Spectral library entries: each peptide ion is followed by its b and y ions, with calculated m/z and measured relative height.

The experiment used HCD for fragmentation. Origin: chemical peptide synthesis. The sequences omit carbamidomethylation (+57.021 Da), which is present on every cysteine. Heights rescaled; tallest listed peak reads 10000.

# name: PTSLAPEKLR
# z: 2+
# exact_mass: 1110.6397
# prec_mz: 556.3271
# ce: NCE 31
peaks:
	175.119/1899 <y1>
	199.108/3701 <b2>
	286.140/1300 <b3>
	321.700/1100 <y5(2+)>
	357.219/500 <y6(2+)>
	399.224/1400 <b4>
	413.761/300 <y7(2+)>
	416.298/600 <y3>
	457.277/1500 <y8(2+)>
	470.261/1400 <b5>
	507.801/1801 <y9(2+)>
	545.341/300 <y4>
	642.393/10000 <y5>
	713.430/4800 <y6>
	826.515/1899 <y7>
	913.547/6499 <y8>
	1014.594/3301 <y9>
$$$$

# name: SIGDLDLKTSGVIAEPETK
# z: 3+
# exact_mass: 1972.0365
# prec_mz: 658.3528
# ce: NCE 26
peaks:
	201.123/1700 <b2>
	248.160/500 <y2>
	258.145/100 <b3>
	373.172/300 <b4>
	394.213/500 <y7(2+)>
	474.256/1600 <y4>
	486.256/100 <b5>
	544.285/100 <b11(2+)>
	593.819/300 <b12(2+)>
	601.283/100 <b6>
	603.298/700 <y5>
	630.346/400 <y12(2+)>
	650.361/100 <b13(2+)>
	674.336/2300 <y6>
	686.888/600 <y13(2+)>
	714.367/100 <b7>
	744.401/700 <y14(2+)>
	787.420/1500 <y7>
	800.943/900 <y15(2+)>
	858.457/500 <y16(2+)>
	886.967/10000 <y17(2+)>
	943.509/400 <y9>
	1030.542/400 <y10>
	1087.563/300 <b11>
	1131.589/500 <y11>
	1186.631/700 <b12>
	1299.715/200 <b13>
$$$$

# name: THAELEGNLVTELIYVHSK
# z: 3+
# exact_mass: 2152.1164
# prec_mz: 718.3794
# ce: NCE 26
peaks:
	147.113/1071 <y1>
	234.145/1071 <y2>
	239.114/3215 <b2>
	310.151/1071 <b3>
	371.204/3215 <y3>
	426.696/2142 <b8(2+)>
	439.194/1071 <b4>
	470.272/1786 <y4>
	483.238/5000 <b9(2+)>
	532.772/1428 <b10(2+)>
	545.301/1786 <y9(2+)>
	552.278/1071 <b5>
	583.296/1786 <b11(2+)>
	594.835/714 <y10(2+)>
	633.336/5356 <y5>
	647.817/1071 <b12(2+)>
	681.320/1786 <b6>
	704.359/1071 <b13(2+)>
	738.342/357 <b7>
	746.420/5713 <y6>
	852.385/7856 <b8>
	859.504/3928 <y7>
	922.494/1071 <y16(2+)>
	958.012/2500 <y17(2+)>
	960.497/357 <b17(2+)>
	965.469/7144 <b9>
	988.546/2500 <y8>
	1064.537/2142 <b10>
	1089.594/10000 <y9>
	1188.662/2142 <y10>
	1294.627/1071 <b12>
$$$$

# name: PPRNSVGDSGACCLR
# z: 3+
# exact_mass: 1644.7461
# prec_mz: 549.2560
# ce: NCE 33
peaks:
	175.119/1100 <y1>
	233.132/400 <b4(2+)>
	276.648/1700 <b5(2+)>
	288.203/600 <y2>
	304.636/1200 <y4(2+)>
	326.182/700 <b6(2+)>
	340.154/500 <y5(2+)>
	351.214/100 <b3>
	354.693/300 <b7(2+)>
	368.665/300 <y6(2+)>
	412.206/4199 <b8(2+)>
	448.234/2000 <y3>
	455.723/900 <b9(2+)>
	465.257/200 <b4>
	484.233/800 <b10(2+)>
	519.752/400 <b11(2+)>
	552.289/1200 <b5>
	608.264/5200 <y4>
	651.357/900 <b6>
	679.301/2400 <y5>
	708.379/800 <b7>
	736.323/4199 <y6>
	774.854/10000 <y14(2+)>
	823.355/4399 <y7>
	910.438/200 <b9>
	938.382/800 <y8>
	967.459/500 <b10>
	995.403/2800 <y9>
	1038.496/200 <b11>
	1094.472/100 <y10>
$$$$

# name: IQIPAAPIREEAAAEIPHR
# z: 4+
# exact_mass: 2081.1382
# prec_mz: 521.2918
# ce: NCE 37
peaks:
	175.119/2200 <y1>
	205.119/1100 <y3(2+)>
	242.150/10000 <b2>
	261.661/200 <y4(2+)>
	312.178/600 <y2>
	355.234/800 <b3>
	409.231/6699 <y3>
	432.738/400 <y8(2+)>
	522.315/1801 <y4>
	523.324/500 <b5>
	576.644/900 <y16(3+)>
	639.831/200 <y11(2+)>
	651.357/1000 <y5>
	696.373/500 <y12(2+)>
	722.394/1000 <y6>
	744.900/6699 <y13(2+)>
	780.418/6099 <y14(2+)>
	780.923/4900 <b15(2+)>
	793.432/500 <y7>
	815.937/7402 <y15(2+)>
	864.469/3401 <y8>
	993.511/200 <y9>
	1122.554/300 <y10>
$$$$

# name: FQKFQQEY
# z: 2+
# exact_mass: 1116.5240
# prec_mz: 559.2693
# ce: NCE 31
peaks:
	182.081/9502 <y1>
	276.134/10000 <b2>
	404.229/3101 <b3>
	551.298/1700 <b4>
	679.356/2200 <b5>
	842.404/7402 <y6>
	936.457/1300 <b7>
	970.463/1200 <y7>
$$$$

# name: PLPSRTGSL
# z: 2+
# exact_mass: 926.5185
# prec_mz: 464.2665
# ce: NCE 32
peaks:
	132.102/200 <y1>
	211.144/1000 <b2>
	359.198/1600 <y7(2+)>
	620.336/600 <y6>
	717.389/10000 <y7>
	830.473/500 <y8>
$$$$

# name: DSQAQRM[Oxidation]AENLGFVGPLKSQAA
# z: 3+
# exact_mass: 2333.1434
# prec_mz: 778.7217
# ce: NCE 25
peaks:
	161.092/1648 <y2>
	331.125/330 <b3>
	357.711/1099 <y7(2+)>
	386.222/330 <y8(2+)>
	402.162/439 <b4>
	435.756/439 <y9(2+)>
	509.290/330 <y10(2+)>
	517.222/879 <b9(2+)>
	574.243/3516 <b10(2+)>
	630.786/5166 <b11(2+)>
	659.296/6924 <b12(2+)>
	686.322/549 <b6>
	714.414/4504 <y7>
	732.830/4285 <b13(2+)>
	751.404/330 <y15(2+)>
	771.436/10000 <y8>
	782.365/1648 <b14(2+)>
	810.875/1099 <b15(2+)>
	833.357/330 <b7>
	870.504/3076 <y9>
	904.394/439 <b8>
	1017.573/769 <y10>
	1023.507/439 <b19(2+)>
	1033.437/769 <b9>
	1074.594/1758 <y11>
	1087.537/1428 <b20(2+)>
	1147.480/549 <b10>
	1260.564/549 <b11>
	1317.585/659 <b12>
$$$$

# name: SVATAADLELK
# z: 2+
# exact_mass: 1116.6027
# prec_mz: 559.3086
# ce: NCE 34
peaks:
	147.113/900 <y1>
	187.108/10000 <b2>
	258.145/2100 <b3>
	260.197/2400 <y2>
	359.193/300 <b4>
	389.239/1400 <y3>
	430.740/200 <y8(2+)>
	502.324/2100 <y4>
	617.350/1400 <y5>
	688.388/3101 <y6>
	759.425/3601 <y7>
	860.472/3101 <y8>
	931.509/6299 <y9>
$$$$